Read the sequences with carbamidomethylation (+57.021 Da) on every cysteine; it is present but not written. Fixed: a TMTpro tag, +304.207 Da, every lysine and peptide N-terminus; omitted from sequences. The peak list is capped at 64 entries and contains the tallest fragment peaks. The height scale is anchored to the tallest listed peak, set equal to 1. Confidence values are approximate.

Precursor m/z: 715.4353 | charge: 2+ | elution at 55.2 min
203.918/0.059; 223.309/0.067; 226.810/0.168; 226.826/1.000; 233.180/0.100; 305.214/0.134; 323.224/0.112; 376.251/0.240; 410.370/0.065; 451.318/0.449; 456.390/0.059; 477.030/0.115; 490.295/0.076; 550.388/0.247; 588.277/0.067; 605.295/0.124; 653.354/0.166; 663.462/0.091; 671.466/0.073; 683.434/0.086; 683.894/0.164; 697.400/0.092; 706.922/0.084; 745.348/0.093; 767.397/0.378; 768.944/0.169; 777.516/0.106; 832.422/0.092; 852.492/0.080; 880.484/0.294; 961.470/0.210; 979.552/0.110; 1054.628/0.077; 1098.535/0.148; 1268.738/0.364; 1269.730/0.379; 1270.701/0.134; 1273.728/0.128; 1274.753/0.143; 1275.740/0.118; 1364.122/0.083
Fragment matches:
451.318,y1
767.397,b4
880.484,b5
550.388,y2
376.251,b1
653.354,b3
305.214,cleaved tag
979.552,b6
777.516,y4
706.922,precursor-NH3^2
852.492,a5
1054.628,y6
490.295,b2
Top candidate: ANYNIVK 0.99
Chemical formula: C53[13C]14H110N12[15N]4O17; Mass error: -1.8 ppm; Bond coverage: 6 of 6; Source protein: Peptide methionine sulfoxide reductase MsrA (msrA, Q6MP12); Location: 74-80; Termini: one end was not made by the enzyme

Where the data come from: Enzymatic digestion was performed using trypsin. The mass spectrometer used for acquisition was Orbitrap Fusion Lumos.